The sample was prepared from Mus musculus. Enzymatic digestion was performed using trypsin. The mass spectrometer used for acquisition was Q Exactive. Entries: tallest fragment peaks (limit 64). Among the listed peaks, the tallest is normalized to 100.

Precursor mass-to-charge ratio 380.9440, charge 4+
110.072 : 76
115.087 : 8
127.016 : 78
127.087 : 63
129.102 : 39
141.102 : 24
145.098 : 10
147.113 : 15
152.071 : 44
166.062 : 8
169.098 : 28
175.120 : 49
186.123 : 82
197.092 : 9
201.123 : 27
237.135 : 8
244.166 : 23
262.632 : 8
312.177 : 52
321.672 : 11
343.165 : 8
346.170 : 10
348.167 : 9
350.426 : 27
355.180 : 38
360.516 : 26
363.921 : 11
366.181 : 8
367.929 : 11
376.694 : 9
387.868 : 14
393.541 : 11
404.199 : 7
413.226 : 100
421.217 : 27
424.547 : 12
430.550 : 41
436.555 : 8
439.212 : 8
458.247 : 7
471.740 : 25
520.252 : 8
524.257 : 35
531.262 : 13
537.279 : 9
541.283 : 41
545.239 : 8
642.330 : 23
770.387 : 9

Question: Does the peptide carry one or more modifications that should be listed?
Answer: No.

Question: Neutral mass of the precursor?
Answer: The value is 1519.747 Da, the product of (m/z − 1.00728) and 4.

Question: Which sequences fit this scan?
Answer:
- NVEVHTAQTQTHR	0.99

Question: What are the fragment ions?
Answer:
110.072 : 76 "immonium H"
115.087 : 8 "n/a"
127.016 : 78 "n/a"
127.087 : 63 "n/a"
129.102 : 39 "n/a"
141.102 : 24 "n/a"
145.098 : 10 "n/a"
147.113 : 15 "n/a"
152.071 : 44 "n/a"
166.062 : 8 "n/a"
169.098 : 28 "n/a"
175.120 : 49 "y1"
186.123 : 82 "a2"
197.092 : 9 "b2-NH3"
201.123 : 27 "n/a"
237.135 : 8 "int(VH)"
244.166 : 23 "n/a"
262.632 : 8 "y4-NH3 2+"
312.177 : 52 "y2"
321.672 : 11 "y5 2+"
343.165 : 8 "b3"
346.170 : 10 "n/a"
348.167 : 9 "n/a"
350.426 : 27 "n/a"
355.180 : 38 "n/a"
360.516 : 26 "y9 3+"
363.921 : 11 "n/a"
366.181 : 8 "n/a"
367.929 : 11 "n/a"
376.694 : 9 "p-NH3 4+"
387.868 : 14 "n/a"
393.541 : 11 "y10 3+"
404.199 : 7 "n/a"
413.226 : 100 "y3"
421.217 : 27 "y7 2+"
424.547 : 12 "n/a"
430.550 : 41 "n/a"
436.555 : 8 "y11 3+"
439.212 : 8 "n/a"
458.247 : 7 "n/a"
471.740 : 25 "y8 2+"
520.252 : 8 "n/a"
524.257 : 35 "y4-NH3"
531.262 : 13 "y9-H2O 2+"
537.279 : 9 "n/a"
541.283 : 41 "y4"
545.239 : 8 "n/a"
642.330 : 23 "y5"
770.387 : 9 "y6"

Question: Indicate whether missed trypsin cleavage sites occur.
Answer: Zero.

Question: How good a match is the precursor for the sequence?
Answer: Computed m/z 380.9446, giving -1.5 ppm error.

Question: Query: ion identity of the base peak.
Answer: What appears at m/z 413.226 is y3, namely the last 3 residues (THR), charge 1+.